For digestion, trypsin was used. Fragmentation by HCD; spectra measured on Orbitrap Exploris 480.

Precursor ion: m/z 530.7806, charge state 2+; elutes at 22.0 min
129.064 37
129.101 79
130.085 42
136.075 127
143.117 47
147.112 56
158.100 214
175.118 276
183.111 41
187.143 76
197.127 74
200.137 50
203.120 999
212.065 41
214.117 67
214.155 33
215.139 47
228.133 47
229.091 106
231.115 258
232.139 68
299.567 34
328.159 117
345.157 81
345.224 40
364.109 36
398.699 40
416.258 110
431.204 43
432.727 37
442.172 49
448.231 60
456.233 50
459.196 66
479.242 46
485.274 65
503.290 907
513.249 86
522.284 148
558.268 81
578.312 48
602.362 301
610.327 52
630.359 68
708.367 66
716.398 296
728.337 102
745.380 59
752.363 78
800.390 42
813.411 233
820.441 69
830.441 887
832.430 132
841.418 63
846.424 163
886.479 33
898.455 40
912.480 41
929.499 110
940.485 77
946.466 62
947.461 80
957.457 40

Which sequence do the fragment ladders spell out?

Precursor neutral mass is 1059.547 Da (m/z 530.7806, charge state 2+).

From the C-terminus, the y series, with water plus one proton (19.018) as its origin:
y1 175.118: +156.100 = R
y2 232.139: +57.021 = G
y3 345.224: +113.085 = L/I
y4 416.258: +71.034 = A
y5 503.290: +87.032 = S
y6 602.362: +99.072 = V
y7 716.398: +114.036 = N
y8 830.441: +114.043 = N
y9 929.499: +99.058 = V
From the end of the y ladder to the whole peptide (MH+): 131.05 = M

b series, read from the N-terminus, starting from a proton (1.007):
b2 231.115: +230.108 = a gap consistent with E + T, or M + V
b3 345.157: +114.042 = N
b4 459.196: +114.039 = N
b5 558.268: +99.072 = V

Sequence matched: MVNNVSALGR (theoretical mass 1059.550 Da). The steps do not tell L from I, so the letters chosen there are not shown by the ladders.

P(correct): 0.99
Identified fragments: 175.118 y(1); 203.120 a(2); 214.117 int(VN); 229.091 int(NN); 231.115 b(2); 232.139 y(2); 328.159 int(VNN); 345.157 b(3); 345.224 y(3); 416.258 y(4); 431.204 a(4); 442.172 b(4)-17; 459.196 b(4); 485.274 y(5)-18; 503.290 y(5); 558.268 b(5); 602.362 y(6); 716.398 y(7); 813.411 y(8)-17; 830.441 y(8); 912.480 y(9)-17; 929.499 y(9)